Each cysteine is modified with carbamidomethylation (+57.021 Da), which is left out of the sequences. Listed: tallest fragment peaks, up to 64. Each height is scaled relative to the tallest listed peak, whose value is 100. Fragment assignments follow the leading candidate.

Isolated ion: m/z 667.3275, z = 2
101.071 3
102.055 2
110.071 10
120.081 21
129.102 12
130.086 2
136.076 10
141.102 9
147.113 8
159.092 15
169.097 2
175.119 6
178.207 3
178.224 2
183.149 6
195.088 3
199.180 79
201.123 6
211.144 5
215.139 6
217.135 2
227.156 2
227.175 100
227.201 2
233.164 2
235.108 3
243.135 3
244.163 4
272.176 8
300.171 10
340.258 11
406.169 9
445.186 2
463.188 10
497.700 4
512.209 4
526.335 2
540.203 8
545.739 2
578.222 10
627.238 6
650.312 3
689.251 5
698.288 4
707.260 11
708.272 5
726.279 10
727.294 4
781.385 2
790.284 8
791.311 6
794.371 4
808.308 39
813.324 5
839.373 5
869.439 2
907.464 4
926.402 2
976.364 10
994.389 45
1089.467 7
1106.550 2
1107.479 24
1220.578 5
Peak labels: 102.055 E immonium; 110.071 H immonium; 136.076 Y immonium; 159.092 W immonium; 195.088 internal GH; 199.180 a2; 227.175 b2; 272.176 internal IW-28; 300.171 internal IW; 340.258 b3; 406.169 y3; 445.186 y4-18; 463.188 y4; 497.700 y8^2+; 526.335 b4; 578.222 y5; 689.251 y6-18; 707.260 y6; 708.272 y6 M+1; 790.284 y7-18; 808.308 y7; 976.364 y8-18; 994.389 y8; 1089.467 y9-18; 1107.479 y9; 1220.578 y10
Peptide matches:
1. ILIWTEDGHSY (99%)
Precursor error: +4.1 ppm
Matched intensity: 71%
Cleavages seen: 8 of 10
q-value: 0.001

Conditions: The sample: run type: standard; material: synthetic tryptic peptide pool. The spectra come from Orbitrap Fusion ETD, and fragmentation was by HCD. Source: synthetic peptides.